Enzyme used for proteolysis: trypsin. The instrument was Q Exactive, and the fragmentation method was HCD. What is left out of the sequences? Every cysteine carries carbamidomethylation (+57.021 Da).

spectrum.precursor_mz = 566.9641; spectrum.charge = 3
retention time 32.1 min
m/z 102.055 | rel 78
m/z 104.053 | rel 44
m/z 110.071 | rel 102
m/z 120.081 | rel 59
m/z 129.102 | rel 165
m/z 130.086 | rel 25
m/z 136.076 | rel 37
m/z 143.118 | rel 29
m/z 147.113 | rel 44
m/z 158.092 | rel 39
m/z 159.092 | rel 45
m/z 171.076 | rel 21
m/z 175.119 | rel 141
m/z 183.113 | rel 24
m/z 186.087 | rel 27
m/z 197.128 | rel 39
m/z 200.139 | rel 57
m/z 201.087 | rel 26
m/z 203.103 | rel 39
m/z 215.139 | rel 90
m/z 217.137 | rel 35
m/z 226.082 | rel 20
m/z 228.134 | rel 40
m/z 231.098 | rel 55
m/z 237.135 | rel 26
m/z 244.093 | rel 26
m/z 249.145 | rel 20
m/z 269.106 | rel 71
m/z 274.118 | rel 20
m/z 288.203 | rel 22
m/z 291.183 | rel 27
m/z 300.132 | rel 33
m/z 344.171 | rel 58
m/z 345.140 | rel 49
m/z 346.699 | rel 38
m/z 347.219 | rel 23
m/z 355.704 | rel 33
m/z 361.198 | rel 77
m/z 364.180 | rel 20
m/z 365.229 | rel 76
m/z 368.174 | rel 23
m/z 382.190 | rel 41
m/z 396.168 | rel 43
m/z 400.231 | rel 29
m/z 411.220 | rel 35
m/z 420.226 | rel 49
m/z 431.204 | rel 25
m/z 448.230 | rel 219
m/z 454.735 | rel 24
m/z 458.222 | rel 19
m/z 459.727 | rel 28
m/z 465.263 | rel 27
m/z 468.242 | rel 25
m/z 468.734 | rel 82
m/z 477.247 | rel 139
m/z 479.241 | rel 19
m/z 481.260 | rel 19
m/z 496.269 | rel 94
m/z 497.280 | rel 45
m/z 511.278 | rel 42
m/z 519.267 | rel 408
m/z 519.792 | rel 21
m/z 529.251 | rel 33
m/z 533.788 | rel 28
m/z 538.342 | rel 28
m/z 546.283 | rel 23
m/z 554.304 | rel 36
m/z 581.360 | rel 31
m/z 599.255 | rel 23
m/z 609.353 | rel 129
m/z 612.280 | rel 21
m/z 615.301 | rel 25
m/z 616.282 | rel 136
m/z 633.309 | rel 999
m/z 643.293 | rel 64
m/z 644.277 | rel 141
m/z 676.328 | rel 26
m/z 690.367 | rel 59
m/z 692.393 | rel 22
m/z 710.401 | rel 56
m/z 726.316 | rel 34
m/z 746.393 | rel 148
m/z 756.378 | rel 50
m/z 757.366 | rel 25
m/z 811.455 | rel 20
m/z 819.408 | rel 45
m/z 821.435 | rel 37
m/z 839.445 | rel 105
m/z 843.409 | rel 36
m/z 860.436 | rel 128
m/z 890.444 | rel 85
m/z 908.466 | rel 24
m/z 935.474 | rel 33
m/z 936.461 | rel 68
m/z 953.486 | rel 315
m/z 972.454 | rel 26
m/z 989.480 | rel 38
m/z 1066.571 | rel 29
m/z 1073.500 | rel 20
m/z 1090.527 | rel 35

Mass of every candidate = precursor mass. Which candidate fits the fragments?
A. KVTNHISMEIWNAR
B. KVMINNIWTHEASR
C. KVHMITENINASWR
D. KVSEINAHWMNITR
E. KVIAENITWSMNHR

The answer is KVHMITENINASWR, option C. b and y ions matched to peaks: 2 for A, 1 for B, 20 for C, 2 for D and 1 for E.

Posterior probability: 99%
Assignments: 102.055: immonium E, 104.053: immonium M, 110.071: immonium H, 158.092: y1-NH3, 159.092: immonium W, 175.119: y1, 186.087: int. NA, 197.128: int. IT-H2O, 200.139: int. NI-CO, 203.103: int. TE-CO, 215.139: int. IT, 226.082: int. EN-H2O, 228.134: int. NI, 231.098: int. TE, 237.135: int. VH, 244.093: int. EN, 269.106: int. HM, 274.118: int. SW, 344.171: y2-NH3, 345.140: int. TEN, 346.699: b6-H2O++, 347.219: b3-H2O, 355.704: b6++, 361.198: y2, 365.229: b3, 368.174: int. VHM, 382.190: int. HMI, 411.220: b7-H2O++, 420.226: b7++, 431.204: y3-NH3, 448.230: y3, 458.222: int. ITEN, 468.242: b8-H2O++, 468.734: b8-NH3++, 477.247: b8++, 479.241: b4-NH3, 481.260: int. VHMI, 496.269: b4, 519.267: y4, 533.788: b9++, 581.360: a5, 609.353: b5, 615.301: y5-H2O, 616.282: y5-NH3, 633.309: y5, 692.393: b6-H2O, 710.401: b6, 746.393: y6, 821.435: b7-H2O, 839.445: b7, 843.409: y7-NH3, 860.436: y7, 935.474: b8-H2O, 936.461: b8-NH3, 953.486: b8, 972.454: y8-NH3, 989.480: y8, 1066.571: b9, 1073.500: y9-NH3, 1090.527: y9